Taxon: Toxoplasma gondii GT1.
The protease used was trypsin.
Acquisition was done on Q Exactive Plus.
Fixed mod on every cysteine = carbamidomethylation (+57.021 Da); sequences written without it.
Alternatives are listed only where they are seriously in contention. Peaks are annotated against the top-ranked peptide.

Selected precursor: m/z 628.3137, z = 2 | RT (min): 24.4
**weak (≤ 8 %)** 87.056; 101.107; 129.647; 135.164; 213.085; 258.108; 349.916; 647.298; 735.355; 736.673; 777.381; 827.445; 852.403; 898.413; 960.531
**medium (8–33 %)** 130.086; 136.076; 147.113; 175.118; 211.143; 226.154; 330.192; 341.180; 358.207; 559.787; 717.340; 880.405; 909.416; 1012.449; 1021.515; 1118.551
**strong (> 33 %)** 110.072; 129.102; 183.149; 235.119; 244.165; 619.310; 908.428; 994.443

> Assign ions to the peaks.
147.11 [y1], 244.17 [y2], 358.21 [y3], 777.38 [y7], 908.43 [y8], 1021.52 [y9], 1118.55 [y10], 559.79 [y10++], 235.12 [b2], 735.36 [b7], 898.41 [b8], 1012.45 [b9], 129.10 [y1-H2O], 130.09 [y1-NH3], 226.15 [y2-H2O], 341.18 [y3-NH3], 330.19 [b3-H2O], 647.30 [b6-NH3], 717.34 [b7-H2O], 880.41 [b8-H2O], 994.44 [b9-H2O], 619.31 [prec-H2O++], 183.15 [PI-CO internal], 211.14 [PI internal], 87.06 [imm N], 101.11 [imm K], 110.07 [imm H], 136.08 [imm Y]

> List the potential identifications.
HPIMNAAYNPK, confident, 99%

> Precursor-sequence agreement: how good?
Against the calculated m/z of 628.3162, the error is -4.0 ppm.

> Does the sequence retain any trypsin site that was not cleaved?
None.

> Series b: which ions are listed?
b2, b7, b8 and b9.